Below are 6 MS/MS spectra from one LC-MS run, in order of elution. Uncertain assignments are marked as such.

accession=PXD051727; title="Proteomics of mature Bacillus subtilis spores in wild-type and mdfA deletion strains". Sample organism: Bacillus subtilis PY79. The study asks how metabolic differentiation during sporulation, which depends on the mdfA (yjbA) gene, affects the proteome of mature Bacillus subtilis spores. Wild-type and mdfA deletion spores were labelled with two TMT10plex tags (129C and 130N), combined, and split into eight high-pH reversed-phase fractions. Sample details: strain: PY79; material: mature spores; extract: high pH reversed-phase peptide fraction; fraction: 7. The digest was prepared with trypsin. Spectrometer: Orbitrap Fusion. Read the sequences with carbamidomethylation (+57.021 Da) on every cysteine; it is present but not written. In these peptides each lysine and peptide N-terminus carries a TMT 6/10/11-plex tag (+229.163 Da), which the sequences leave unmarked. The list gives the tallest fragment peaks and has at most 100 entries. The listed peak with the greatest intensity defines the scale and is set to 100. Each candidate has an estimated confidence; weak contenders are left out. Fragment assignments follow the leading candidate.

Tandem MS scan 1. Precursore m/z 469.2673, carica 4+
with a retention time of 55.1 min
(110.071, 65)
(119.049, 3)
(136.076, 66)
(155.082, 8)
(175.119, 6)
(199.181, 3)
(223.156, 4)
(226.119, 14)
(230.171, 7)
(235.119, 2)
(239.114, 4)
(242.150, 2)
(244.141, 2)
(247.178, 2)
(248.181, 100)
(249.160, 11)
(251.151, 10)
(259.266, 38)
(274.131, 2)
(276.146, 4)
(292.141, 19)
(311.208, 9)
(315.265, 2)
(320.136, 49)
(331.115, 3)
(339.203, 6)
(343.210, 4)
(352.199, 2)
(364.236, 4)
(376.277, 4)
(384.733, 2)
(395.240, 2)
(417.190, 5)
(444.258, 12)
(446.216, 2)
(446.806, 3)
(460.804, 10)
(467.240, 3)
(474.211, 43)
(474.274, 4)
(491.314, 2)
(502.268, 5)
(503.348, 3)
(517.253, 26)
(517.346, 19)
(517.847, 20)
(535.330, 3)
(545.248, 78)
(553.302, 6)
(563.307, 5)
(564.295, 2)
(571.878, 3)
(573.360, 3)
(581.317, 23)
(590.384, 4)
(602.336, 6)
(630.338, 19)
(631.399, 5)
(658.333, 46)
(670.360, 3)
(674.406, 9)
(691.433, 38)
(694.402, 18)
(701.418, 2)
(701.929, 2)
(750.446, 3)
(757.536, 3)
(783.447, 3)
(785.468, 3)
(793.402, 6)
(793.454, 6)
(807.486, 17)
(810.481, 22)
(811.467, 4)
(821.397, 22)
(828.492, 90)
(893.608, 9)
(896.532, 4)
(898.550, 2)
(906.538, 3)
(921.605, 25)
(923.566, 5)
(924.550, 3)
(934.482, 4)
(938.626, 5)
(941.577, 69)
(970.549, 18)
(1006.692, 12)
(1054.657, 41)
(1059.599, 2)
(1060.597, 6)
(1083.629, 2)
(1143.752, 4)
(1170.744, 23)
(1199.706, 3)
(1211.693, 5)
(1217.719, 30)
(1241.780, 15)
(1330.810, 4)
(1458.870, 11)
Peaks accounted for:
mz,ion
175.12,y1
244.14,y2
343.21,y3
444.26,y4
581.32,y5
694.40,y6
807.49,y7
970.55,y8
1083.63,y9
1211.69,y11
563.31,y5-18
564.30,y5-17
395.24,y7-18^2
110.07,immonium H
136.08,immonium Y
230.17,tag ion
Leading candidate: QAHPGAIYLLHTVS[Dehydrated]R
Confidence in the match: leaning
Close rivals: none

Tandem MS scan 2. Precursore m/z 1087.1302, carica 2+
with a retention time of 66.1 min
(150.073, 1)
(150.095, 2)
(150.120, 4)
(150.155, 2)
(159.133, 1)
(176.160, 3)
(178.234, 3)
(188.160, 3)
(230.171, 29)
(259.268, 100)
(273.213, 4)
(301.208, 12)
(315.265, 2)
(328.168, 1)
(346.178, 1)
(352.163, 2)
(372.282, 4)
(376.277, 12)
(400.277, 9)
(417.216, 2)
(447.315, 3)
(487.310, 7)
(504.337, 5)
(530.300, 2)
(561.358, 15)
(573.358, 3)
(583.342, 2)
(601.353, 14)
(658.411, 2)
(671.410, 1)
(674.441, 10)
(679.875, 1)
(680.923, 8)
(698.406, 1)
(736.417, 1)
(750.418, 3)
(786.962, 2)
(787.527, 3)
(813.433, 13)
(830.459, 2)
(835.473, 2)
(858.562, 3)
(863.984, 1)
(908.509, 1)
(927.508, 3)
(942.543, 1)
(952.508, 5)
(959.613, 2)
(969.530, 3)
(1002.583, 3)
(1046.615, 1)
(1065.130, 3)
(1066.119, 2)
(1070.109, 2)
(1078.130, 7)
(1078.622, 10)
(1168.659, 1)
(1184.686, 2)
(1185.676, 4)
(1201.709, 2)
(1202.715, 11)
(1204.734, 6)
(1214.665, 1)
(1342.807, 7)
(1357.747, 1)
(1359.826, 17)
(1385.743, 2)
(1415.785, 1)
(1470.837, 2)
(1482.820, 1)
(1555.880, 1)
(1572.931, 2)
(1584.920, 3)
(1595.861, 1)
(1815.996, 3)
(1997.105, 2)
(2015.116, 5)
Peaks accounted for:
mz,ion
376.28,y1
447.32,y2
504.34,y3
561.36,y4
674.44,y5
787.53,y6
858.56,y7
959.61,y8
1359.83,y11
301.21,b1
400.28,b2
487.31,b3
601.35,b4
698.41,b5
813.43,b6
969.53,b7
1385.74,b11
1342.81,y11-17
671.41,y11-18^2
583.34,b4-18
952.51,b7-17
273.21,a1
372.28,a2
573.36,a4
1357.75,a11
1078.13,parent-17^2
328.17,PFT-18 internal
346.18,PFT internal
417.22,PFTA internal
530.30,PFTAI internal
230.17,tag ion
1078.62,parent-17^2 13C
Leading candidate: AVSNPDRPFTAIIGGAK with an M+1 precursor
Confidence in the match: confident
Close rivals: none
Mods: only the fixed ones; Intensity explained: 50%; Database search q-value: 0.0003; From protein: Phosphoglycerate kinase (pgk, P40924); Organism: Bacillus subtilis

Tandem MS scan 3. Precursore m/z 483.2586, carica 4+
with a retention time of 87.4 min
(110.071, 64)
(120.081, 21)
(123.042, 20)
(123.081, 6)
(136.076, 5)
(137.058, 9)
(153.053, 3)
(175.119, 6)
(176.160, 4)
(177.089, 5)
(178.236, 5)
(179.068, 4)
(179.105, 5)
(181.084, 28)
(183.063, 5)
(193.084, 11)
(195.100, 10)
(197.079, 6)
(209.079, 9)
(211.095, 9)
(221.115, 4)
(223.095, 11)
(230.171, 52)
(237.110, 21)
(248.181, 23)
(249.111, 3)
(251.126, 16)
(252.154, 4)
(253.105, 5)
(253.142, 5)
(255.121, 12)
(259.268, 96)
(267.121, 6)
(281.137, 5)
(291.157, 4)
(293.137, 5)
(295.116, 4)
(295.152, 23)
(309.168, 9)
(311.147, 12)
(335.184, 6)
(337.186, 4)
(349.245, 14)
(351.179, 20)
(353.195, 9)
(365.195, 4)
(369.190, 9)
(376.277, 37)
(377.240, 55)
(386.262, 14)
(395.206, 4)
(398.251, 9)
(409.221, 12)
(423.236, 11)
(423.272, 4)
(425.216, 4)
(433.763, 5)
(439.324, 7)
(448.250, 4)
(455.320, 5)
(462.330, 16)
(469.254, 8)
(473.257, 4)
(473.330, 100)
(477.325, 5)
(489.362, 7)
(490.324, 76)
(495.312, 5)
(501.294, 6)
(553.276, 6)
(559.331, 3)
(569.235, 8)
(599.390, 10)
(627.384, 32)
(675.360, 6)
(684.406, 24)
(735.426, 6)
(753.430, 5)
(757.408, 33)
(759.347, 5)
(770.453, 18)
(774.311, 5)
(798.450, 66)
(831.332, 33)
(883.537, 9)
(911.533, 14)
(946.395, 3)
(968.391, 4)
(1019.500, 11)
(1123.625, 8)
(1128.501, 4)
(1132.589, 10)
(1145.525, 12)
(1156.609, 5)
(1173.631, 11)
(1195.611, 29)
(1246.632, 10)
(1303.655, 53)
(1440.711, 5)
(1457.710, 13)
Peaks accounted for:
mz,ion
376.28,y1
473.33,y2
735.43,y4
1019.50,y6
1132.59,y7
1246.63,y8
1303.66,y9
1440.71,y10
377.24,b1
490.32,b2
627.38,b3
684.41,b4
798.45,b5
911.53,b6
1195.61,b8
1457.71,b10
455.32,y2-18
349.25,a1
462.33,a2
599.39,a3
770.45,a5
883.54,a6
110.07,immonium H
120.08,immonium F
230.17,tag ion
Leading candidate: FLHGNLFDFDPK with a sodium ion in place of a proton (+21.982 Da); the site is not settled
Confidence in the match: fairly confident
Close rivals: none
From protein: Isoleucine--tRNA ligase (ileS, Q45477); Organism: Bacillus subtilis

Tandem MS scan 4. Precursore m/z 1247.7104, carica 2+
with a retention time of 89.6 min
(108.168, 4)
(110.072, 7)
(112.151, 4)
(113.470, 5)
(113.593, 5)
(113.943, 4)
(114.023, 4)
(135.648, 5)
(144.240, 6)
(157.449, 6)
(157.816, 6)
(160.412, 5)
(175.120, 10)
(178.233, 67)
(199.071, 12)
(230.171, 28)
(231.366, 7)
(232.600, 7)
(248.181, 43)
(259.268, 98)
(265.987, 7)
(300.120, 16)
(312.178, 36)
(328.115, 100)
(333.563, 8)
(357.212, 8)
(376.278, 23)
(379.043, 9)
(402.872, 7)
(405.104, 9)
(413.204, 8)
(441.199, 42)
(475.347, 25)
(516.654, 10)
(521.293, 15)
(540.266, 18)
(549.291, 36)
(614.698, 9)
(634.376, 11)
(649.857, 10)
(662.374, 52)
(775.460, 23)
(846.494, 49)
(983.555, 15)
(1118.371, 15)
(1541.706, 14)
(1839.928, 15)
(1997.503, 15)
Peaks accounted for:
mz,ion
376.28,y1
475.35,y2
549.29,b3
662.37,b4
775.46,b5
846.49,b6
983.56,b7
521.29,a3
634.38,a4
110.07,immonium H
230.17,tag ion
Leading candidate: DGFLLAHNISSYSLTAVVK with an M+1 precursor
Confidence in the match: fairly confident
Close rivals: none
Mods: only the fixed ones; Intensity explained: 30%; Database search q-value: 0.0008; From protein: Enoyl-[acyl-carrier-protein] reductase [NADH] FabI (fabI, P54616); Organism: Bacillus subtilis

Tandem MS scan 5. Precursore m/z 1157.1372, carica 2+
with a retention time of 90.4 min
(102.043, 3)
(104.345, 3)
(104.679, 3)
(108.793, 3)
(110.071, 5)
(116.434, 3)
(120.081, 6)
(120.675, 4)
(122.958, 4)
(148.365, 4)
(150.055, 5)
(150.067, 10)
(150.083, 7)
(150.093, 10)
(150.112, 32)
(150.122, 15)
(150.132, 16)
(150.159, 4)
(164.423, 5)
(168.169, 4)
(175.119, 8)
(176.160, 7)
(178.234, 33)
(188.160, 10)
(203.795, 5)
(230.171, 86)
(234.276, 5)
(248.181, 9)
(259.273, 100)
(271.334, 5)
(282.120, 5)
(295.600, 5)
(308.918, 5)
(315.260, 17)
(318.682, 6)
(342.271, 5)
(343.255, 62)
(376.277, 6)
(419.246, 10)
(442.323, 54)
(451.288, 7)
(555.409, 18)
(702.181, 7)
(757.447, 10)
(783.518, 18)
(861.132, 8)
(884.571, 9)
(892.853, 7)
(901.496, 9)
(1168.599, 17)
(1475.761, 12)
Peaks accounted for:
mz,ion
175.12,y1
419.25,y3
343.26,b1
442.32,b2
555.41,b3
783.52,b5
884.57,b6
315.26,a1
282.12,GSH internal
110.07,immonium H
120.08,immonium F
230.17,tag ion
Leading candidate: IVILDTFNPQGSHLEIMR with an M+1 precursor
Confidence in the match: leaning
Close rivals: IVILDTFNPQ[Deamidated]GSHLEIMR [doubtful]
Either deamidation, or the instrument picked a heavier isotope.
From protein: Uncharacterized protein YxbB (yxbB, P46326); Organism: Bacillus subtilis

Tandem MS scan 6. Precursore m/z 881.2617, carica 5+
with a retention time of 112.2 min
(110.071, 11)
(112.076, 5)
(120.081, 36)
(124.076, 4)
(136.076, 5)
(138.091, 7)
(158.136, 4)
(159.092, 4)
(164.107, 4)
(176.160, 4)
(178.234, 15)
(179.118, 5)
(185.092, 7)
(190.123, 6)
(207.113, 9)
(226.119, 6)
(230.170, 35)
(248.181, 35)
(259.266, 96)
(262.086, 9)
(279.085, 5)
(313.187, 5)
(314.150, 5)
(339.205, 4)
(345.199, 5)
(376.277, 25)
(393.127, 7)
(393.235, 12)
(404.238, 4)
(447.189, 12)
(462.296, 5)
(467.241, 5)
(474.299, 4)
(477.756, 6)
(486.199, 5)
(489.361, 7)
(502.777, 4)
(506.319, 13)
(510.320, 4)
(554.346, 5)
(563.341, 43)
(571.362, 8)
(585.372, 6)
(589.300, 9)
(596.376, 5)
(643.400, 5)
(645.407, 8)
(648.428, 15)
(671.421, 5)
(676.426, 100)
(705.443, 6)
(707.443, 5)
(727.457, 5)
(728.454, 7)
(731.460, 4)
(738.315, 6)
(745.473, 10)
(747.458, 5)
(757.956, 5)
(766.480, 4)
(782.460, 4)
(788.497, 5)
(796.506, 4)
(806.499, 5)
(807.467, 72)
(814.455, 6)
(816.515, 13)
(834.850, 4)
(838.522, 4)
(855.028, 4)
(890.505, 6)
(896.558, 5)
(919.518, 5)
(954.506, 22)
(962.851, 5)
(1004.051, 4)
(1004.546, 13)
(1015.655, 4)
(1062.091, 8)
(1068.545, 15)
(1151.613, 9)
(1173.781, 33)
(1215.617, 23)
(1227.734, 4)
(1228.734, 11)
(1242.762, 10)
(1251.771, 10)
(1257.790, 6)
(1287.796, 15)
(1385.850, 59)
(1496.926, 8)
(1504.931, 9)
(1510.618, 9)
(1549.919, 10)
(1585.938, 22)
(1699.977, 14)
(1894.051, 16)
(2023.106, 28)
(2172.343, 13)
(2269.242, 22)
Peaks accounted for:
mz,ion
376.28,y1
489.36,y2
745.47,y4
816.52,y5
1173.78,y6
1385.85,y8
757.96,y9^2
1585.94,y10
1699.98,y11
1894.05,y13
2023.11,y14
2269.24,y16
393.24,b1
506.32,b2
563.34,b3
676.43,b4
807.47,b5
728.45,y4-17
648.43,a4
185.09,PS internal
110.07,immonium H
120.08,immonium F
136.08,immonium Y
230.17,tag ion
Leading candidate: YIGIMMN[Deamidated]FFGVPSFEGIFVEGHNAEPDKAQQIK
Confidence in the match: leaning
Close rivals: YIGIMMNFFGVPSFEGIFVEGHNAEPDKAQQIK with an M+1 precursor [doubtful]
Either deamidation, or the instrument picked a heavier isotope.
From protein: FMN dependent NADH:quinone oxidoreductase (azoRB, A0AAP2PZH6); Organism: Bacillus subtilis